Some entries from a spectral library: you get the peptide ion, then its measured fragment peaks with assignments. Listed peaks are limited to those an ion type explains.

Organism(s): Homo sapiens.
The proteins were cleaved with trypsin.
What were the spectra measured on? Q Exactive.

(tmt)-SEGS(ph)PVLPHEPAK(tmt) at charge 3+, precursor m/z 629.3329
1) 110.071	262 imm. H
2) 207.124	193 internal-PH-CO
3) 230.170	383 cleaved tag
4) 235.118	672 internal-PH
5) 239.113	55 internal-HE-CO
6) 249.098	52 internal-HE-H2O
7) 267.108	117 internal-HE
8) 317.202	61 b1+
9) 364.160	110 internal-PHE
10) 376.275	387 y1+
11) 418.249	39 a2+
12) 446.243	115 b2+
13) 447.312	122 y2+
14) 503.265	73 b3+
15) 544.364	999 y3+
16) 572.286	527 b4-H3PO4+
17) 655.396	129 y4-H2O+
18) 669.338	155 b5-H3PO4+
19) 673.406	205 y4+
20) 768.406	260 b6-H3PO4+
21) 810.462	44 y5+
22) 838.387	55 a6+
23) 866.384	95 b6+
24) 881.489	152 b7-H3PO4+
25) 907.518	77 y6+
26) 979.463	33 b7+
Estimated confidence: 99%

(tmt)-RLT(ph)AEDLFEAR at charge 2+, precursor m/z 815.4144
1) 112.087	152 imm. R-NH3
2) 120.081	486 imm. F
3) 158.092	230 y1-NH3+
4) 175.119	591 y1+
5) 229.129	105 y2-NH3+
6) 230.170	746 cleaved tag
7) 246.156	946 y2+
8) 386.271	349 b1+
9) 449.253	399 b6-H3PO4++
10) 498.241	75 b6++
11) 505.794	190 b7-H3PO4++
12) 579.331	112 b8-H3PO4++
13) 582.392	377 b3-H3PO4+
14) 635.350	702 y5+
15) 643.850	158 b9-H3PO4++
16) 750.376	157 y6+
17) 766.423	999 precursor-H3PO4++
18) 782.471	121 b5-H3PO4+
19) 897.497	346 b6-H3PO4+
20) 950.454	212 y8+
21) 1033.496	108 y9-H3PO4+
22) 1146.573	216 y10-H3PO4+
23) 1286.692	195 b9-H3PO4+
Estimated confidence: 99%

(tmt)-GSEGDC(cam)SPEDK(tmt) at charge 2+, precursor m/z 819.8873
1) 230.169	999 cleaved tag
2) 287.191	46 b1+
3) 342.129	42 internal-PED
4) 346.229	74 a2+
5) 374.221	77 b2+
6) 376.275	507 y1+
7) 475.271	63 a3+
8) 491.300	64 y2+
9) 503.266	128 b3+
10) 560.282	47 b4+
11) 675.312	283 b5+
12) 717.397	134 y4+
13) 807.351	68 a6+
14) 835.339	64 b6+
15) 894.373	79 a7+
16) 922.374	65 b7+
17) 964.464	50 y6+
18) 1263.497	80 b10+
Estimated confidence: 99%